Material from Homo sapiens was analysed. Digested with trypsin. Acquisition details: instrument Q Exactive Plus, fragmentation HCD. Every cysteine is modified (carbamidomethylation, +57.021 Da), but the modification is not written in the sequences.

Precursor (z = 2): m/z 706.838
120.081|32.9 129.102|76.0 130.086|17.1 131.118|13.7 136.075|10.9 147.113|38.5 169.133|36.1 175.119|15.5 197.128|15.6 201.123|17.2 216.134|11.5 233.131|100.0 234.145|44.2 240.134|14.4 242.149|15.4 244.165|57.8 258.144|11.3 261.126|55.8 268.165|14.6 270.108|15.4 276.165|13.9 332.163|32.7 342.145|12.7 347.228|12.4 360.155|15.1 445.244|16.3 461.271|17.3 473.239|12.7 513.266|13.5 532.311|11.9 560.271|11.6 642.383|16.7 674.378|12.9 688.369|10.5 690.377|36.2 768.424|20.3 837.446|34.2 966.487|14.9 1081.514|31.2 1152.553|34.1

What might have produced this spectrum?
M(ox)LADEFGTASNIK, firm, 99%

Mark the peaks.
147.11 y1 | 461.27 y4 | 532.31 y5 | 690.38 y7 | 837.45 y8 | 966.49 y9 | 1081.51 y10 | 1152.55 y11 | 261.13 b2 | 332.16 b3 | 129.10 y1-H2O | 130.09 y1-NH3 | 197.13 b2-CH4SO | 268.17 b3-CH4SO | 233.13 a2 | 120.08 immonium F

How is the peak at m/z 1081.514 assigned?
m/z 1081.514 corresponds to y10, i.e. the last 10 residues (DEFGTASNIK), charge 1+.

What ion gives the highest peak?
The peak at m/z 233.131 belongs to a2, i.e. the first 2 residues (ML), charge 1+, minus CO.